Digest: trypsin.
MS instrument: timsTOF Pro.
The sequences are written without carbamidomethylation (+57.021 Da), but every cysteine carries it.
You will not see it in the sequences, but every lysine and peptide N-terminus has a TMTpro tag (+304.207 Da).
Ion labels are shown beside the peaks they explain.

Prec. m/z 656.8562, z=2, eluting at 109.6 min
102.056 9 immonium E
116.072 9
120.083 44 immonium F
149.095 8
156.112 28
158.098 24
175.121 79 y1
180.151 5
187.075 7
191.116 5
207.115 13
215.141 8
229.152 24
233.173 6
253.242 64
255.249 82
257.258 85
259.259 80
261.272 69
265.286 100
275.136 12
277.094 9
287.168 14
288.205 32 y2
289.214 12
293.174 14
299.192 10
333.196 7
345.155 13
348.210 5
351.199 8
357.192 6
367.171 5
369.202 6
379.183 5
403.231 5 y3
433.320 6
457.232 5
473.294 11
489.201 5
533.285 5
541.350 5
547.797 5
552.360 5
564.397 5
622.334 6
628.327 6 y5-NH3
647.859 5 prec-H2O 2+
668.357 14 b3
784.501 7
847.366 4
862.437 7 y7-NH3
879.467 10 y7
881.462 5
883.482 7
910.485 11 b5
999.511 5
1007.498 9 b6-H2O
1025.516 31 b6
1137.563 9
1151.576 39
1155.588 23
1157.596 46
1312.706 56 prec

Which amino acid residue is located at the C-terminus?
Arginine, written R.

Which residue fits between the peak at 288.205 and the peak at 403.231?
The spacing comes out at 115.026. That corresponds to aspartate (D), residue mass 115.027.

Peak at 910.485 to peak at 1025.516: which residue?
For a gap of 115.031, the match is aspartate (D), with residue mass 115.027.

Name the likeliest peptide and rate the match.
ESFLEDIR, 99%

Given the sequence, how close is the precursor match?
Computed m/z 656.8570, giving -1.3 ppm error.

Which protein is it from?
6-phosphogluconate dehydrogenase, decarboxylating (Pgd, A0A8C2LHM0), residues 317 to 324 (not unique: other genes encoding it, 1).

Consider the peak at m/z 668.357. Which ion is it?
For m/z 668.357, the assignment is b3: the first 3 residues (ESF), charge 1+.

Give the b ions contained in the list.
b3, b5 and b6.